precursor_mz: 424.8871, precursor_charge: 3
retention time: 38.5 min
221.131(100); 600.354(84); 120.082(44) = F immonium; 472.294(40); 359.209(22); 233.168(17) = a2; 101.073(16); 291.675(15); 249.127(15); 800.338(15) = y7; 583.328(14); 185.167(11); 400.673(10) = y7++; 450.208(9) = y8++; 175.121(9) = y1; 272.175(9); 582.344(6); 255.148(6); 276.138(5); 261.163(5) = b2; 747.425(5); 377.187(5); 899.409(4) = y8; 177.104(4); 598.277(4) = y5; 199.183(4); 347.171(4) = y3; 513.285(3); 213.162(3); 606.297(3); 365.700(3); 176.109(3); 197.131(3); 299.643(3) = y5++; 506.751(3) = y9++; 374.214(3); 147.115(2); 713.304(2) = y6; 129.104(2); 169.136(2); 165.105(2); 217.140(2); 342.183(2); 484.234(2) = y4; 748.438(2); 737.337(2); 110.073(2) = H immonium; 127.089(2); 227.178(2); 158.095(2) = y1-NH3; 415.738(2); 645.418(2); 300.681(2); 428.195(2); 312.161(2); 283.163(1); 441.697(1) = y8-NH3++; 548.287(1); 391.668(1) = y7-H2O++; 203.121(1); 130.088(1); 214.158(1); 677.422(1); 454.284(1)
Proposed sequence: FLIVSDNHGDR
Reliability: 0.99
Monoisotopic mass: 1271.6258 Da
Mass error: +10.7 ppm
Share of listed intensity explained: 24%
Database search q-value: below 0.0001
Measured neutral mass: 1271.639 Da
Order not fixed by the main ion series: F1-L2, G9-D10
Apparently also in the isolation window: TFQLSPR/2 at m/z 424.74, with 249.127 (b2), 272.175 (y2), 359.209 (y3), 377.187 (b3), 472.294 (y4), 600.354 (y5), 747.425 (y6)

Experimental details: Experimental condition: material: bacterial cells; medium: meat simulation medium; time: exponential growth phase. Proteins were subjected to digestion with trypsin. Setup: Q Exactive HF-X, HCD.